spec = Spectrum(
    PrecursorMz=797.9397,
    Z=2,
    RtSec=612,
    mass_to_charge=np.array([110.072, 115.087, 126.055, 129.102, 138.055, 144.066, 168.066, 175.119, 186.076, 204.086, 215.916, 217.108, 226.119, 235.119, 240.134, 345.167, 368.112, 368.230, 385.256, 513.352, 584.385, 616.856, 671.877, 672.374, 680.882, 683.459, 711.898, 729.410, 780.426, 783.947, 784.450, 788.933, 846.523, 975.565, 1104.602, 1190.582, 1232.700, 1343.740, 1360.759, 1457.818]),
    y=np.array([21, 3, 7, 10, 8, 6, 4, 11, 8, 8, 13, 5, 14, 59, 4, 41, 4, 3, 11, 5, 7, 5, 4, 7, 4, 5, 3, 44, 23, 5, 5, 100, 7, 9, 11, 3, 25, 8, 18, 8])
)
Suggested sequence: HPQKEEYVAKPLR
Est. probability: 0.99
PTMs: none
Theoretical neutral mass: 1593.8627 Da
Mass error: +1.3 ppm
Organism: Hermetia illucens
Neutral mass: 1593.865 Da
Marked peaks:
- y1, 175.119
- y3, 385.256
- y4, 513.352
- y5, 584.385
- y6, 683.459
- y7, 846.523
- y8, 975.565
- y9, 1104.602
- y10, 1232.700
- y10++, 616.856
- y11, 1360.759
- y11++, 680.882
- y12, 1457.818
- y12++, 729.410
- b2, 235.119
- y3-NH3, 368.230
- y11-NH3, 1343.740
- y11-H2O++, 671.877
- y11-NH3++, 672.374
- b2-H2O, 217.108
- b3-H2O, 345.167
- precursor-H2O++, 788.933
- int(PQ), 226.119
- imm H, 110.072

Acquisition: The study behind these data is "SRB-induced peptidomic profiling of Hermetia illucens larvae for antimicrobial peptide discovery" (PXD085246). This sample is of Hermetia illucens origin. Experimental condition: material: whole larvae; time: fifth-instar larvae, 24 h after challenge; treatment: untreated control; extract: 8 M urea lysate, ultrafiltration filtrate (peptides). Take into account that no protease digestion was applied to these peptides. Fragment spectra were generated by HCD and measured on Q Exactive HF-X.